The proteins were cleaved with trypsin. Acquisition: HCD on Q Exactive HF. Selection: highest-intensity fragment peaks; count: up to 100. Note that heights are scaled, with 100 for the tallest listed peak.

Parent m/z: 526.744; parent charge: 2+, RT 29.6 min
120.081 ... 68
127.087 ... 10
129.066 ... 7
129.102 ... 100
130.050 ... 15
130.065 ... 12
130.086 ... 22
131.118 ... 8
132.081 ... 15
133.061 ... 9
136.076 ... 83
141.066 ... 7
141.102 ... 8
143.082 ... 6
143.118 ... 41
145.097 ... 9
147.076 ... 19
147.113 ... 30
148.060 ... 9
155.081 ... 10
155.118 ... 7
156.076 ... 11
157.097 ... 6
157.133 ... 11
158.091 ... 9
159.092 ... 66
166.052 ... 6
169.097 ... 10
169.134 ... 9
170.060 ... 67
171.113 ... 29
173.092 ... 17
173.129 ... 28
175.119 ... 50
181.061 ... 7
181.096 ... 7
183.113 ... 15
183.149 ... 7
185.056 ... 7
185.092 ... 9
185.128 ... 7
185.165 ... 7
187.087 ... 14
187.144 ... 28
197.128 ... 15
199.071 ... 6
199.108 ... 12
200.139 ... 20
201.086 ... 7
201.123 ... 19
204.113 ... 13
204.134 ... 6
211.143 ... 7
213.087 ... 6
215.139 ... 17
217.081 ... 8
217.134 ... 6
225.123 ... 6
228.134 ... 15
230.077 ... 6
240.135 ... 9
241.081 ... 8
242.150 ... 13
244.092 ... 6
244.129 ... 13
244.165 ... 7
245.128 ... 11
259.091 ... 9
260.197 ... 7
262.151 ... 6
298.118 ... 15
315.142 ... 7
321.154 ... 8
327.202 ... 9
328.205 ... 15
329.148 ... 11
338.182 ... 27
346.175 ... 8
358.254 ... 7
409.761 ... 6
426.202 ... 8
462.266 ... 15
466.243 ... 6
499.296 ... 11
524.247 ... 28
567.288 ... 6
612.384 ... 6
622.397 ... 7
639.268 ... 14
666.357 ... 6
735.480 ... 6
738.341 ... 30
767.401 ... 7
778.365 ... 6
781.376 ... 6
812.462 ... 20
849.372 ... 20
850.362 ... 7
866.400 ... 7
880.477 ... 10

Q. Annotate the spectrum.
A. imm(Y) 136.076 | imm(W) 159.092 | y1 175.119 | y6 738.341 | y4 524.247 | y2 338.182 | y7-NH3 849.372 | b2-NH3 298.118 | y5 639.268 | y1-NH3 158.091 | y2-NH3 321.154 | b2 315.142 | y7 866.400

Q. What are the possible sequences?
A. WQVDGEYR (99%)

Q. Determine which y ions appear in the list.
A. y1, y2, y4, y5, y6 and y7.